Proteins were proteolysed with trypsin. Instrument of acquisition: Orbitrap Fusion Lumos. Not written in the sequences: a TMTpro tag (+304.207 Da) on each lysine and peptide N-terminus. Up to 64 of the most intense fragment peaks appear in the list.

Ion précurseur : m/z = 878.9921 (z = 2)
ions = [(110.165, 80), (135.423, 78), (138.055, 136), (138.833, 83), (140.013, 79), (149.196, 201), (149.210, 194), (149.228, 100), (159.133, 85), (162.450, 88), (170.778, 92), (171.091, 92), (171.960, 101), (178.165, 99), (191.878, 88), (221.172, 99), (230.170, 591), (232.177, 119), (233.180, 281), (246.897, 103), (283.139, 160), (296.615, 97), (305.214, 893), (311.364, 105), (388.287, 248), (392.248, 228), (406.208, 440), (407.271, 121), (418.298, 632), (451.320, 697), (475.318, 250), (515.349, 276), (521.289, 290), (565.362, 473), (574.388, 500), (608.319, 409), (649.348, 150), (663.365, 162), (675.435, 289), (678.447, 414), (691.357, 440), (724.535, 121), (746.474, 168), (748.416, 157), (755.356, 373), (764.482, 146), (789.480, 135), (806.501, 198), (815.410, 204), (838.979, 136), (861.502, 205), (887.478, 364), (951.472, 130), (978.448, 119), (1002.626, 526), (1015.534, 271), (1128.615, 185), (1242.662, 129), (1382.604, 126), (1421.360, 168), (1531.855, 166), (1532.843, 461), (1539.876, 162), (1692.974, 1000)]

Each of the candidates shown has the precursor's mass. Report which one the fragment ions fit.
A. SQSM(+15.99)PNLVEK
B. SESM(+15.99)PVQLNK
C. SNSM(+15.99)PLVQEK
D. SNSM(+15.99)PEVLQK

The answer is B, SESM(+15.99)PVQLNK. Matched b and y ion counts: 2 for A, 10 for B, 2 for C and 2 for D.

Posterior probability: 99%
Annotation: 451.320: y1; 565.362: y2; 678.447: y3; 806.501: y4; 1002.626: y6; 392.248: b1; 521.289: b2; 608.319: b3; 755.356: b4; 951.472: b6; 789.480: y4-NH3; 691.357: b4-CH4SO; 887.478: b6-CH4SO; 1015.534: b7-CH4SO; 1128.615: b8-CH4SO; 1242.662: b9-CH4SO; 305.214: intact tag